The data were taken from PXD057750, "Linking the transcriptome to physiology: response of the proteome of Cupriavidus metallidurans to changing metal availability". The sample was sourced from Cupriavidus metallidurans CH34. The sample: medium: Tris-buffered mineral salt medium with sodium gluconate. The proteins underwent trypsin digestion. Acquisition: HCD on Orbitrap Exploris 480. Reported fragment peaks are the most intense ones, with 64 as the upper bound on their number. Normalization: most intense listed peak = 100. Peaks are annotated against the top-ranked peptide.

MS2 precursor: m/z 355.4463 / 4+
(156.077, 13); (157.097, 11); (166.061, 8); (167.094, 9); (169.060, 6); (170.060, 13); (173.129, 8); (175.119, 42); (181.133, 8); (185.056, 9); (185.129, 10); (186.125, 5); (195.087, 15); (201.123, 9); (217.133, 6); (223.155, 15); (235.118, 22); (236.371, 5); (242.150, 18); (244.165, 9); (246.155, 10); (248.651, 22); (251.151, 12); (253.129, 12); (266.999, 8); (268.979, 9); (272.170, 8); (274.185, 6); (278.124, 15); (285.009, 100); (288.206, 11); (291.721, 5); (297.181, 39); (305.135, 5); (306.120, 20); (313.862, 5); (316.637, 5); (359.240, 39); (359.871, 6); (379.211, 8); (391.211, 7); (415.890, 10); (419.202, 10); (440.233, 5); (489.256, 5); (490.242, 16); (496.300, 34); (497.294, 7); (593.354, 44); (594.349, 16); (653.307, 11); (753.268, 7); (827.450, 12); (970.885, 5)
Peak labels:
* 175.119 = y1
* 246.155 = y2
* 359.240 = y3
* 496.300 = y4
* 248.651 = y4^2
* 593.354 = y5
* 297.181 = y5^2
* 827.450 = y7
* 359.871 = y9^3
* 157.097 = b2
* 379.211 = int. GHIA
Likeliest peptide: GVQGHIAYPHLAR (confidence 99%)
Mods: none
Elemental formula: C64H99N21O16
Calculated monoisotopic mass: 1417.7579 Da
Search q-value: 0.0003
Protein: Succinyl-diaminopimelate desuccinylase (dapE, Q1LNH3)
Taxon: Cupriavidus metallidurans